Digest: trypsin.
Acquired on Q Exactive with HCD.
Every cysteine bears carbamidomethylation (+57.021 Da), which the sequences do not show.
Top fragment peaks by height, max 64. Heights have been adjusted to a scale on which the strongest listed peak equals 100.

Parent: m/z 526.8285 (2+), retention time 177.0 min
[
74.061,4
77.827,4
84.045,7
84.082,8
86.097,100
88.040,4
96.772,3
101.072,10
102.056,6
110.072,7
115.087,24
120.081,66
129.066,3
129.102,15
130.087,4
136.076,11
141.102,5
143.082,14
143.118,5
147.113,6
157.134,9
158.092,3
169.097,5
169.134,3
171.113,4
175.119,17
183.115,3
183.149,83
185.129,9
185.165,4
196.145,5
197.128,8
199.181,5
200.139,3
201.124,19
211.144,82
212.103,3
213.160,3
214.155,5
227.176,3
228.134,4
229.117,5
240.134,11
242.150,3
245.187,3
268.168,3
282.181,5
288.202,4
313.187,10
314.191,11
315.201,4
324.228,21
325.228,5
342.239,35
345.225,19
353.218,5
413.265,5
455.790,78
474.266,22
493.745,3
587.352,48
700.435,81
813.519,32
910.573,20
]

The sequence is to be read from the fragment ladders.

Precursor at m/z 526.8285 and 2+, hence neutral mass 1051.642 Da.

y series read C-terminus first; origin at water plus a proton (19.018):
y1 175.119: +156.101 = R
y2 288.202: +113.083 = L/I
y3 345.225: +57.023 = G
y4 474.266: +129.041 = E
y5 587.352: +113.086 = L/I
y6 700.435: +113.083 = L/I
y7 813.519: +113.084 = L/I
y8 910.573: +97.054 = P
The gap from the last y ion to the whole peptide (MH+) is 142.08, which corresponds to maybe A + A

b series, read from the N-terminus, beginning at a proton (1.007):
b2 143.082: +142.075 = maybe A + A
b3 240.134: +97.052 = P
b4 353.218: +113.084 = L/I

So far the sequence reads [142.075 Da]PLLLEGLR, with masses in place of the unread parts. Any L could be I.

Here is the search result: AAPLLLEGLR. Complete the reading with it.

AA weighs 142.074, for the gap of 142.075.
The peptide's calculated mass is 1051.639 Da.

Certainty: 99%
Ions assigned: E-H2O immonium 84.045; L/I immonium 86.097; E immonium 102.056; a2 115.087; AP-CO internal 141.102; b2 143.082; GL-CO internal 143.118; y1-NH3 158.092; AP internal 169.097; GL internal 171.113; y1 175.119; PL-CO internal 183.149; LL-CO internal 199.181; PL internal 211.144; LL internal 227.176; b3 240.134; APL internal 282.181; y2 288.202; PLL internal 324.228; y3 345.225; b4 353.218; y8 2+ 455.790; y4 474.266; y5 587.352; y6 700.435; y7 813.519; y8 910.573